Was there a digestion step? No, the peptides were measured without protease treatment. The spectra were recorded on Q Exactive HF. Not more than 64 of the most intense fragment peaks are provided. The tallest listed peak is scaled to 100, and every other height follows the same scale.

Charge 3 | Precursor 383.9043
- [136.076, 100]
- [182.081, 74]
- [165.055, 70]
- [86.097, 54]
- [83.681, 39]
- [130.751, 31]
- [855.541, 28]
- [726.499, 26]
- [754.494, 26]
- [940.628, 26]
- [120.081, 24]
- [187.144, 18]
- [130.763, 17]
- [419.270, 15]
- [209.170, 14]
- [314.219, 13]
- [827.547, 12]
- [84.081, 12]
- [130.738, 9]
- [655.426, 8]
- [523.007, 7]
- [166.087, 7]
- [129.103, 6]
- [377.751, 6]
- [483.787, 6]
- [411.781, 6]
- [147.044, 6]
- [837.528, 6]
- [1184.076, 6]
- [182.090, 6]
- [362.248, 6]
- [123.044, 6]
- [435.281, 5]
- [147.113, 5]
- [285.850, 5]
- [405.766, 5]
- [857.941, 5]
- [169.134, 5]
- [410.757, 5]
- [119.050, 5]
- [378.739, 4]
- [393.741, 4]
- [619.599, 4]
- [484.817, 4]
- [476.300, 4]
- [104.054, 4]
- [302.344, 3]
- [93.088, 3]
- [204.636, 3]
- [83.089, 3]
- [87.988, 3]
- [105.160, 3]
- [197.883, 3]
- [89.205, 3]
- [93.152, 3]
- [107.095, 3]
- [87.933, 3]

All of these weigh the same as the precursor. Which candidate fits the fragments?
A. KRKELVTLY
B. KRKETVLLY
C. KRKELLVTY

A fits best.

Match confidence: high
Labelled peaks: immonium Y (136.08) | y1 (182.08) | immonium L/I (86.10) | b7 (855.54) | a6 (726.50) | b6 (754.49) | b7-18^2+ (419.27) | a7 (827.55) | immonium K-17 (84.08) | b5 (655.43) | b6^2+ (377.75) | b7-18 (837.53) | b8^2+ (484.82) | b8-17^2+ (476.30)